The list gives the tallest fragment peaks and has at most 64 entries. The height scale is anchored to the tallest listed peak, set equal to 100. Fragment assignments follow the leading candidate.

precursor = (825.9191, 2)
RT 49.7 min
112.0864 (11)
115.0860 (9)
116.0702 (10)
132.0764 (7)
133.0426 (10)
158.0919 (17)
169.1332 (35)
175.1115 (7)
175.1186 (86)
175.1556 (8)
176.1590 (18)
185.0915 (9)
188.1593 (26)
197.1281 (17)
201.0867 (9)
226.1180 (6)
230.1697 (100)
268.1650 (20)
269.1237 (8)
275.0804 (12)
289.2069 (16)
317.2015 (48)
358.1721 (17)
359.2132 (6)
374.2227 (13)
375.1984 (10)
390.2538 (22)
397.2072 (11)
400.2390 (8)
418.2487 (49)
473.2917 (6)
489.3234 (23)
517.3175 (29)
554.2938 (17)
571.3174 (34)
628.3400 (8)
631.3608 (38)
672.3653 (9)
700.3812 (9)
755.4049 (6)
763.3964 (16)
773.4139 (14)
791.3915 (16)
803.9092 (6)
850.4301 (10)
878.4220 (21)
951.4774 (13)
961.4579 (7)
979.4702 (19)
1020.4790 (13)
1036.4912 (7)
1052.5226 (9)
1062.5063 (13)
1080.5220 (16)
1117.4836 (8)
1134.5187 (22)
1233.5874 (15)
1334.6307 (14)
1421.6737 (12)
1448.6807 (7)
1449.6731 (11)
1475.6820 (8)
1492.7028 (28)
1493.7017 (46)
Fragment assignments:
175.1186	y1 +R
375.1984	y3 +AE
571.3174	y5 +PV
672.3653	y6 +T
773.4139	y7 +T
1020.4790	y9 +C(cam)S
1134.5187	y10 +N
1233.5874	y11 +V
1334.6307	y12 +T
317.2015	b1 +(tmt)-S
418.2487	b2 +T
517.3175	b3 +V
631.3608	b4 +N
791.3915	b5 +C(cam)
878.4220	b6 +S
979.4702	b7 +T
1080.5220	b8 +T
158.0919	y1-NH3
358.1721	y3-NH3
554.2938	y5-NH3
755.4049	y7-H2O
1117.4836	y10-NH3
400.2390	b2-H2O
961.4579	b7-H2O
1062.5063	b8-H2O
289.2069	a1
390.2538	a2
489.3234	a3
763.3964	a5
850.4301	a6
951.4774	a7
1052.5226	a8
169.1332	internal PV-CO
197.1281	internal PV
201.0867	internal AE
268.1650	internal PVA
275.0804	internal NC(cam)
397.2072	internal PVAE
112.0864	immonium R-NH3
133.0426	immonium C(cam)
230.1697	cleaved tag
Rank 1: (tmt)-STVNC(cam)STTPVAER
How sure: secure
Close rivals: none close
Modified residues: a TMT 6/10/11-plex tag on the N-terminus and carbamidomethylation on C5; Calculated mass: 1649.8246 Da; Explained intensity: 76%; Cleavages seen: 10 of 12; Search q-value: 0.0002; Source protein: Nuclear pore complex protein Nup88 (NUP88, Q99567); Location: 151-163; Taxon: Homo sapiens; Residues whose order the peaks leave open: P9-V10, A11-E12

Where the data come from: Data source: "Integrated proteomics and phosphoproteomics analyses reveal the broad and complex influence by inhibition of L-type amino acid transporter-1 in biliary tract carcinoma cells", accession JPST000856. Sample source (organism): Homo sapiens. Conditions of this sample: strain: KKU-213; material: biliary tract cancer cells; extract: whole proteome. The sample was digested using trypsin. Instrument: Q Exactive.